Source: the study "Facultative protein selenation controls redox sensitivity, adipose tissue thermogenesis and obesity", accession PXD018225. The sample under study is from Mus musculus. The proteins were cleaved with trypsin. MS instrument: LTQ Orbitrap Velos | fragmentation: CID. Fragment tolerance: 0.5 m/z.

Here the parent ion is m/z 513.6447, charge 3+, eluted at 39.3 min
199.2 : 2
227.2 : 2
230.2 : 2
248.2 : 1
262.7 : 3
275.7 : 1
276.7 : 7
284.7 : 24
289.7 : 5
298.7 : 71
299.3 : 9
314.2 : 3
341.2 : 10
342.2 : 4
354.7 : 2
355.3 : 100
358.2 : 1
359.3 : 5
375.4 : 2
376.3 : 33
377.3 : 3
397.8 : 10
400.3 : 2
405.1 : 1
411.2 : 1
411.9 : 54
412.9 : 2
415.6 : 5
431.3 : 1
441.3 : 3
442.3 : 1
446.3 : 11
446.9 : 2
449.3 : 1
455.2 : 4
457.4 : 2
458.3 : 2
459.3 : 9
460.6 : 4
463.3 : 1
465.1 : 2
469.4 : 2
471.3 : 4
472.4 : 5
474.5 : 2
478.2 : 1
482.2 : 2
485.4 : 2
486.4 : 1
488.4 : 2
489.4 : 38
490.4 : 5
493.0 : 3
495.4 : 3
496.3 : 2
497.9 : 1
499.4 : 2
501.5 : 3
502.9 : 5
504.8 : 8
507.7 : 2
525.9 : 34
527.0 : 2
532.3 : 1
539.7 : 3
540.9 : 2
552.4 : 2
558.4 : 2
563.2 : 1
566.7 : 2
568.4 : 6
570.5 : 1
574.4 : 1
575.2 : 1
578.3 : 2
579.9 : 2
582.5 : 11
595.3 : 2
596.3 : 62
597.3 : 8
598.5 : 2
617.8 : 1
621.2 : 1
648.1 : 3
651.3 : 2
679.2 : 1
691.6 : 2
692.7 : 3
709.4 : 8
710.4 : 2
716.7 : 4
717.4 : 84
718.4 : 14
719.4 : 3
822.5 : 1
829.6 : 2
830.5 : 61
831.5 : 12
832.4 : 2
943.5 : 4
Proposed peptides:
  (tmt)-AGTHILC(nem)IK(tmt) - very high, 99%
Precursor mass error: +4.3 ppm | Backbone bonds with an ion: 6 of 8 | Measured neutral mass: 1537.912 Da
Annotated peaks:
y1	376.3
y2	489.4
y3	717.4
y4	830.5
y5	943.5
b3	459.3
b4	596.3
b4^2+	298.7
b5	709.4
b5^2+	355.3
b6^2+	411.9
b7^2+	525.9
y2-H2O	471.3
b2-NH3	341.2
b3-H2O	441.3
b8^2+ or y7-H2O^2+	582.5
y1 13C	377.3
y2 13C	490.4
b4 13C	597.3
b5 13C	710.4
y3 13C	718.4
y4 13C	831.5